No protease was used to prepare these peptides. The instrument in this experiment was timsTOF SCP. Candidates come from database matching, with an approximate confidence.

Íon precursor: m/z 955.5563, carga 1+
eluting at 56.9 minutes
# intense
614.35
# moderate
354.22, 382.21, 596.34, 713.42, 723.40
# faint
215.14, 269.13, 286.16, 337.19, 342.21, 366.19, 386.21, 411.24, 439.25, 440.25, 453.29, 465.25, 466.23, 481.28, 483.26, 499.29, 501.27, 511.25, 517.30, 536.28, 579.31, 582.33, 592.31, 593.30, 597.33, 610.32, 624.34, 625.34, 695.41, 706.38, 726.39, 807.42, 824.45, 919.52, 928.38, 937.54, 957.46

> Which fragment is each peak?
a2+ = 215.14 | PNG internal = 269.13 | b3+ = 342.21 | PNGI internal = 382.21 | NGIT internal = 386.21 | b4+ = 439.25 | PNGIT internal = 483.26 | y5-H2O+ = 499.29 | y5+ = 517.30 | b5-NH3+ = 536.28 | a6+ = 582.33 | b6-H2O+ = 592.31 | b6-NH3+ = 593.30 | y6-H2O+ = 596.34 | y6-NH3+ = 597.33 | b6+ = 610.32 | y6+ = 614.35 | y7-H2O+ = 695.41 | b7-NH3+ = 706.38 | y7+ = 713.42 | b7+ = 723.40 | b8-NH3+ = 807.42 | b8+ = 824.45 | parent-H2O+ = 937.54

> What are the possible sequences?
EIVPNGITL (secure)

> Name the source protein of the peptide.
Heterogeneous nuclear ribonucleoprotein H (HNRNPH1, P31943), residues 135 to 143 (not unique: other genes encoding it, 2).

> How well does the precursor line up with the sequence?
The m/z calculates to 955.5459, so the error is +10.9 ppm.

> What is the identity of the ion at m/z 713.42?
m/z 713.42: y7+, the last 7 residues (VPNGITL), charge 1+.